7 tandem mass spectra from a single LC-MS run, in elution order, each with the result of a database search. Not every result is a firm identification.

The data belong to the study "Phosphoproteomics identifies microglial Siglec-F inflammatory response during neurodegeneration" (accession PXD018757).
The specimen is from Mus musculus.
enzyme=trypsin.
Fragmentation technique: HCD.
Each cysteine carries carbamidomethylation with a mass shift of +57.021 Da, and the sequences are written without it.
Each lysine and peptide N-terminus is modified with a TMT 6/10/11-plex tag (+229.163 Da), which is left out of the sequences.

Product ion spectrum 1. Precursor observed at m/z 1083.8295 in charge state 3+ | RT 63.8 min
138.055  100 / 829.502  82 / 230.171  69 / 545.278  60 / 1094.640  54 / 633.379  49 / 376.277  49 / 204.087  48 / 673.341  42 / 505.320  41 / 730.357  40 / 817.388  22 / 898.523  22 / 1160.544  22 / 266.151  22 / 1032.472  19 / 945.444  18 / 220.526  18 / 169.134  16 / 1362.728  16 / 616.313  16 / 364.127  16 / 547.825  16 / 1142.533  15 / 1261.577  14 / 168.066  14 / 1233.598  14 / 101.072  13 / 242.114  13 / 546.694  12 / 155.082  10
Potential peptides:
1. DAEAGGSQSQTPGSTASS(+79.97)EPVS(+79.97)PVQEK (prob. 25%)
2. DAEAGGSQSQTPGSTAS(+79.97)SEPVS(+79.97)PVQEK (prob. 25%)
3. DAEAGGSQSQTPGS(+79.97)TASSEPVS(+79.97)PVQEK (prob. 25%)
4. DAEAGGSQSQTPGST(+79.97)ASSEPVS(+79.97)PVQEK (prob. 15%)
Too few site-determining ions to place the modification firmly.
Source protein: Rho GTPase-activating protein 32 (Arhgap32, Q811P8)
Observed mass: 3248.467 Da
Assigned peaks, taking the likeliest candidate: y1 at 376.277 | y2 at 505.320 | y3 at 633.379 | y5 at 829.502 | b3 at 545.278 | b4 at 616.313 | b5 at 673.341 | b6 at 730.357 | b7 at 817.388 | b8 at 945.444 | b9 at 1032.472 | b10 at 1160.544 | b11 at 1261.577 | y6-H3PO4 at 898.523 | y8-H3PO4 at 1094.640 | y8-H3PO4++ at 547.825 | b10-H2O at 1142.533 | a11 at 1233.598 | internal PG at 155.082 | internal PGS at 242.114 | internal PVS(+79.97) at 364.127 | Imm-Q at 101.072 | intact tag at 230.171

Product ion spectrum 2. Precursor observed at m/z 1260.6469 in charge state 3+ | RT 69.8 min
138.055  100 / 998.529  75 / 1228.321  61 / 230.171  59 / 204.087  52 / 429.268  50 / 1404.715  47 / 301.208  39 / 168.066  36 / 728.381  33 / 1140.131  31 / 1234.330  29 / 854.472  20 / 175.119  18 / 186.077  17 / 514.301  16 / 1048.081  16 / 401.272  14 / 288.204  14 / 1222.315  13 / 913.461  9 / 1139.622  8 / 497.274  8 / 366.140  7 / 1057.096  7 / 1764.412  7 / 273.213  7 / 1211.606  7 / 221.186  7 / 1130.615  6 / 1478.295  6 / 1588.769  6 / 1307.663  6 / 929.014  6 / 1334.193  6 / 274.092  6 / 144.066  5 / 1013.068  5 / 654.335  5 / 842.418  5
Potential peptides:
1. AQPSDNAPEKGNKSPS(+79.97)PPPDGSPAATPEIR (prob. 70%)
2. AQPSDNAPEKGNKS(+79.97)PSPPPDGSPAATPEIR (prob. 20%)
Too few site-determining ions to place the modification firmly.
Source protein: Myc box-dependent-interacting protein 1 (Bin1, O08539)
Observed mass: 3778.919 Da
Assigned peaks, taking the likeliest candidate: y1 at 175.119 | y2 at 288.204 | y4 at 514.301 | y8 at 854.472 | y10 at 998.529 | y13 at 1307.663 | y13++ at 654.335 | y14 at 1404.715 | b1 at 301.208 | b2 at 429.268 | b5 at 728.381 | b6 at 842.418 | b7 at 913.461 | b13++ at 1013.068 | b19++ at 1334.193 | y4-NH3 at 497.274 | b14-NH3++ at 1048.081 | b16-H3PO4++ at 1139.622 | a1 at 273.213 | a2 at 401.272 | intact tag at 230.171

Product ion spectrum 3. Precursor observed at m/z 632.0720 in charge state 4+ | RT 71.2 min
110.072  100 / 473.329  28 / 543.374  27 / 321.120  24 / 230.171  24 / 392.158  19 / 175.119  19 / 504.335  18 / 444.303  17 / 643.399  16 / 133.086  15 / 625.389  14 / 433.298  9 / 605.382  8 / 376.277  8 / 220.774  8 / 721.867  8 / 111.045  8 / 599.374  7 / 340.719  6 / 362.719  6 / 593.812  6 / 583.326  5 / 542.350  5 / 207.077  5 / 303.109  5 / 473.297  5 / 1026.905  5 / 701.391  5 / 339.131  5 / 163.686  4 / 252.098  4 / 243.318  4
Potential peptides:
1. TLVHSSS(+79.97)DGHIDPQHTAGK (prob. 30%)
2. TLVHS(+79.97)SSDGHIDPQHTAGK (prob. 25%)
3. TLVHSS(+79.97)SDGHIDPQHTAGK (prob. 25%)
4. TLVHSSSDGHIDPQHT(+79.97)AGK (prob. 5%)
Too few site-determining ions to place the modification firmly.
Source protein: TGF-beta-activated kinase 1 and MAP3K7-binding protein 3 (Tab3, Q571K4)
Observed mass: 2524.259 Da
Assigned peaks, taking the likeliest candidate: y1 at 376.277 | y2 at 433.298 | y3 at 504.335 | y4 at 605.382 | b2 at 444.303 | b3 at 543.374 | b4++ at 340.719 | y5-H2O++ at 362.719 | Imm-H at 110.072 | intact tag at 230.171

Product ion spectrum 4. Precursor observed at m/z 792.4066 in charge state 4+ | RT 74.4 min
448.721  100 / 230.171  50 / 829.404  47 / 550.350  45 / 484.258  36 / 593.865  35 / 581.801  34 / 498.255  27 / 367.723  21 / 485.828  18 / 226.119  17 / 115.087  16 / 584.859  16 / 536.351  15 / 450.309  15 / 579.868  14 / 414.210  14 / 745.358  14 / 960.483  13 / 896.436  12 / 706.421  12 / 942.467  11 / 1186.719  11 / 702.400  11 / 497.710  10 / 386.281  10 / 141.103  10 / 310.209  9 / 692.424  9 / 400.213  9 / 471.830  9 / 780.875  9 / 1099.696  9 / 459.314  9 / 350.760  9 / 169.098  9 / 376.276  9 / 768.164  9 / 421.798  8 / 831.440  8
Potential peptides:
1. KLAAGAESPQPASGNS(+79.97)PSEDDRSK (prob. 65%)
2. KLAAGAESPQPAS(+79.97)GNSPSEDDRSK (prob. 30%)
Too few site-determining ions to place the modification firmly.
Source protein: Protein kinase C epsilon type (Prkce, P16054)
Observed mass: 3165.597 Da
Assigned peaks, taking the likeliest candidate: y1 at 376.276 | y3++ at 310.209 | y4++ at 367.723 | y8++ at 581.801 | b2++ at 350.760 | b3++ at 386.281 | b4++ at 421.798 | b5++ at 450.309 | b6++ at 485.828 | b7 at 1099.696 | b7++ at 550.350 | b8 at 1186.719 | b8++ at 593.865 | b10++ at 706.421 | y12-H3PO4++ at 745.358 | y13-H3PO4++ at 780.875 | y14-H3PO4++ at 829.404 | b8-H2O++ at 584.859 | internal PA-CO at 141.103 | internal PA at 169.098 | internal PQ at 226.119 | intact tag at 230.171

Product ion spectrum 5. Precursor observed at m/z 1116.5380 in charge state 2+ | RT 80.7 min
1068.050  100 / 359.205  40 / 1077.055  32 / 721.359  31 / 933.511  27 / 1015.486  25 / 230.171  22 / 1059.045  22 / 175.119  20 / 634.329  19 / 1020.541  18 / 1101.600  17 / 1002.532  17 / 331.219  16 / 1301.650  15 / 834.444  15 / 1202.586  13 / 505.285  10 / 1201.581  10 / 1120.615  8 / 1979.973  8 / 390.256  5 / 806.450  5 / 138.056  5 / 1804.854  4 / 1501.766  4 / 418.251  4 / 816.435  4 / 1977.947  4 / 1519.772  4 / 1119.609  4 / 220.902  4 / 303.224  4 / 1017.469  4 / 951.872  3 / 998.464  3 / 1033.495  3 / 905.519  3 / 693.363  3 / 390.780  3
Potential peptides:
1. TSSESIVSVPASSTSGS(+79.97)PSR (prob. 95%)
Precursor mass error: +4.2 ppm
Source protein: Actin-binding LIM protein 2 (Ablim2, Q8BL65)
Observed mass: 2231.061 Da
Assigned peaks: y1 at 175.119 | y3 at 359.205 | b1 at 331.219 | b2 at 418.251 | b3 at 505.285 | b4 at 634.329 | b5 at 721.359 | b6 at 834.444 | b7 at 933.511 | b8 at 1020.541 | b9 at 1119.609 | y11-H3PO4 at 1015.486 | y13-H3PO4 at 1201.581 | b6-H2O at 816.435 | b8-H2O at 1002.532 | b9-H2O at 1101.600 | a1 at 303.224 | a2 at 390.256 | a5 at 693.363 | a6 at 806.450 | a7 at 905.519 | intact tag at 230.171 | y13-H3PO4 iso1 at 1202.586

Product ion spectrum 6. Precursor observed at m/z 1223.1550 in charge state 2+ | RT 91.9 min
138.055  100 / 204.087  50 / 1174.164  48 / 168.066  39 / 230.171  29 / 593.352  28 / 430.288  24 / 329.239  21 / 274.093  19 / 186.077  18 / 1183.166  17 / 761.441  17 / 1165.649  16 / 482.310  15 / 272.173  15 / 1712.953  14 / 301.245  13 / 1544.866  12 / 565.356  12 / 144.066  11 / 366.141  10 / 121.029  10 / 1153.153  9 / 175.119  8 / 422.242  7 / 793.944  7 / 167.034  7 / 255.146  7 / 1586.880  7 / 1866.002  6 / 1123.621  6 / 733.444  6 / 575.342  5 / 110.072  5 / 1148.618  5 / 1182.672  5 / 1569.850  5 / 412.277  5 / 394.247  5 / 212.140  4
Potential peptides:
1. VTYPAPPQVPPTRYS(+79.97)PIPR (prob. 80%)
2. VTYPAPPQVPPT(+79.97)RYSPIPR (prob. 10%)
Too few site-determining ions to place the modification firmly.
Source protein: Disks large homolog 3 (Dlg3, P70175)
Observed mass: 2444.295 Da
Assigned peaks, taking the likeliest candidate: y1 at 175.119 | y2 at 272.173 | y4 at 482.310 | b1 at 329.239 | b2 at 430.288 | b3 at 593.352 | b5 at 761.441 | b9 at 1182.672 | y2-NH3 at 255.146 | y14-H3PO4 at 1586.880 | y14-H3PO4++ at 793.944 | b2-H2O at 412.277 | b3-H2O at 575.342 | b9-NH3 at 1165.649 | b15-H3PO4 at 1866.002 | a1 at 301.245 | a3 at 565.356 | a5 at 733.444 | parent-H3PO4++ at 1174.164 | internal PPQV at 422.242 | intact tag at 230.171

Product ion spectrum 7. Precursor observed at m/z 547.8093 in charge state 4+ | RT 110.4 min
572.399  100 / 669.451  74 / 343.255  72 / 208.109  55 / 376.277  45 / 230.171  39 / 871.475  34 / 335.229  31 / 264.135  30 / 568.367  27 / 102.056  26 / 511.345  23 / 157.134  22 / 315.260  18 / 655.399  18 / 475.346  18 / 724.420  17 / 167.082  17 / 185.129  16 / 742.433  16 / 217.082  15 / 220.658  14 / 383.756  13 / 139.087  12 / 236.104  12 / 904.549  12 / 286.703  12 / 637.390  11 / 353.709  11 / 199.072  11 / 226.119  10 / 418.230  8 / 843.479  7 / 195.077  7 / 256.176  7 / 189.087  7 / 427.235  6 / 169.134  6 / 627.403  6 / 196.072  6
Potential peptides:
1. LPAGSSELALSS(+79.97)PPPVK (prob. 70%)
2. LPAGSSELALS(+79.97)SPPPVK (prob. 25%)
Too few site-determining ions to place the modification firmly.
Source protein: Regulator of G-protein signaling 12 (Rgs12, Q8CGE9)
Observed mass: 2187.208 Da
Assigned peaks, taking the likeliest candidate: y1 at 376.277 | y2 at 475.346 | y3 at 572.399 | y3++ at 286.703 | y4 at 669.451 | y4++ at 335.229 | y5++ at 383.756 | b1 at 343.255 | b3 at 511.345 | b4 at 568.367 | b5 at 655.399 | b6 at 742.433 | b7 at 871.475 | b5-H2O at 637.390 | b6-H2O at 724.420 | a1 at 315.260 | a5 at 627.403 | a7 at 843.479 | internal LA-CO at 157.134 | internal LA at 185.129 | internal SE-CO at 189.087 | internal SE-H2O at 199.072 | internal SE at 217.082 | internal PAG at 226.119 | Imm-E at 102.056 | intact tag at 230.171